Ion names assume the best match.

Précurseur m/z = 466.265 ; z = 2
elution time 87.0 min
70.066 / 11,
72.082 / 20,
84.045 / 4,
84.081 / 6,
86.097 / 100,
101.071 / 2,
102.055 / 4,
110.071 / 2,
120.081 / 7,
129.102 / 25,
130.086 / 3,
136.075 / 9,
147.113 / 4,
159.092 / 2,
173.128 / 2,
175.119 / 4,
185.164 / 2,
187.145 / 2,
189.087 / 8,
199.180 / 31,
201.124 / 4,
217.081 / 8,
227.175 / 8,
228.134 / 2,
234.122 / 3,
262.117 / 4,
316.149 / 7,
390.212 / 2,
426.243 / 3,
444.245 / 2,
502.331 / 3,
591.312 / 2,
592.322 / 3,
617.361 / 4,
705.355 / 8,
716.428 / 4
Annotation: 70.066 imm(P); 84.045 imm(E-H2O); 84.081 imm(K-NH3); 86.097 imm(L/I); 102.055 imm(E); 120.081 imm(F); 199.180 a2+; 227.175 b2+; 228.134 int IN; 234.122 int NF-CO; 262.117 int NF; 316.149 y3+; 390.212 int NFK; 444.245 y4+; 591.312 y5+; 705.355 y6+
Proposed sequence: IINFKPAE
ID confidence: 0.95
Could also be: none
Mods: none
Elemental formula: C44H70N10O12
Cleavages seen: 4 of 7
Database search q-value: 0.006
Order taken from the database: P6-E8

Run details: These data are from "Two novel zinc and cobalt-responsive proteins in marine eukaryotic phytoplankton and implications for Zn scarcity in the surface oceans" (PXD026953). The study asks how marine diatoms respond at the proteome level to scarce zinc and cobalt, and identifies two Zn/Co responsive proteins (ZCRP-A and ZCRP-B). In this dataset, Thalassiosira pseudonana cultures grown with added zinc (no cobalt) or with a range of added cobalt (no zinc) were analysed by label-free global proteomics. Log-phase biomass pooled from duplicate cultures; SDS/HEPES lysis, DTT/iodoacetamide, magnetic bead (SP3-like) cleanup, overnight trypsin digestion; reverse-phase LC-MS/MS on a Q Exactive, technical triplicate injections, spectral counting. Sample details: organism: Thalassiosira pseudonana; strain: CCMP1335; material: whole cells; treatment: zinc added (no cobalt); time: log phase; medium: EDTA-buffered trace metal seawater medium. Cleaved with trypsin. Acquired on Q Exactive.